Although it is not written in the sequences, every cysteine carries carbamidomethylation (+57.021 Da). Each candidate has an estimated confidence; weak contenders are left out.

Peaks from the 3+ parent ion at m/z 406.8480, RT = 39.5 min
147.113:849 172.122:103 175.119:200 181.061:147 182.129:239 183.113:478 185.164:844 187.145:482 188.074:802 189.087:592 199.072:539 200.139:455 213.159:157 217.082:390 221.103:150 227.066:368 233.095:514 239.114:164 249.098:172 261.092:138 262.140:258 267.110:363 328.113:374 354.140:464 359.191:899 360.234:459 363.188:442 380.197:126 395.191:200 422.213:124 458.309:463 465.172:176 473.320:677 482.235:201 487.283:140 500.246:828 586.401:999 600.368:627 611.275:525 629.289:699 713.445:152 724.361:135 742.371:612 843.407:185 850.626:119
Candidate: MEDTLEHTDK
Confidence in the match: 0.99
Elemental formula: C49H79N13O21S
Theoretical neutral mass: 1217.5234 Da
Matched intensity: 32%
Bonds covered: 8 of 9
Protein's organism: Homo sapiens
Interpreted peaks:
- 147.113: y1
- 262.140: y2
- 363.188: y3
- 500.246: y4
- 629.289: y5
- 742.371: y6
- 422.213: y7(2+)
- 261.092: b2
- 482.235: y4-H2O
- 611.275: y5-H2O
- 724.361: y6-H2O
- 233.095: a2
- 354.140: internal HTD

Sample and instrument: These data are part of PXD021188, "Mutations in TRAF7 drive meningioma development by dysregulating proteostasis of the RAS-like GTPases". The sample analysed here came from Homo sapiens. Sample details: material: primary meningeal cells; extract: tryptic digest, total proteome. The enzyme used for digestion was trypsin. The instrument used was Q Exactive HF.